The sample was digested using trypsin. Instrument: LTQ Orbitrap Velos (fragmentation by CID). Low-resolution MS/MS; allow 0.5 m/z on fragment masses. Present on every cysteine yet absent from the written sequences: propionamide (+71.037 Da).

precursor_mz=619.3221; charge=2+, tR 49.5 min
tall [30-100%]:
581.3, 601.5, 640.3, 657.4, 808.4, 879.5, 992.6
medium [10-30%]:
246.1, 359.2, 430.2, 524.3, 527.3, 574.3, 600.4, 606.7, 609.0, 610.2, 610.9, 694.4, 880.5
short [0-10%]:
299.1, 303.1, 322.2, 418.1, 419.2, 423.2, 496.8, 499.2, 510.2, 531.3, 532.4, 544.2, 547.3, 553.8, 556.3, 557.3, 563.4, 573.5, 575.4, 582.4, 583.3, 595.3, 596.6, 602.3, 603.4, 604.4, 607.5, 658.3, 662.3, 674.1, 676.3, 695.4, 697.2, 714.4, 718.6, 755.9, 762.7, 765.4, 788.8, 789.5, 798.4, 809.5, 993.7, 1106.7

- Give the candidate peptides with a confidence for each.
  MNIANIGTTFR
Match confidence: 99%

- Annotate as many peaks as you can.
  322.2 = y2; 423.2 = y3; 524.3 = y4; 581.3 = y5; 694.4 = y6; 808.4 = y7; 879.5 = y8; 992.6 = y9; 496.8 = y9 2+; 1106.7 = y10; 553.8 = y10 2+; 246.1 = b2; 359.2 = b3; 430.2 = b4; 544.2 = b5; 657.4 = b6; 714.4 = b7; 676.3 = y6-H2O; 527.3 = b5-NH3; 697.2 = b7-NH3; 798.4 = b8-NH3; 610.2 = p-H2O 2+; 582.4 = y5 isotope; 658.3 = b6 isotope; 695.4 = y6 isotope; 809.5 = y7 isotope; 880.5 = y8 isotope; 993.7 = y9 isotope

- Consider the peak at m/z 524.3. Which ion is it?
  m/z 524.3 represents y4, namely the last 4 residues (TTFR), charge 1+.

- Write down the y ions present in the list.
  y2, y3, y4, y5, y6, y7, y8, y9 and y10.

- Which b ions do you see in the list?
  b2, b3, b4, b5, b6 and b7.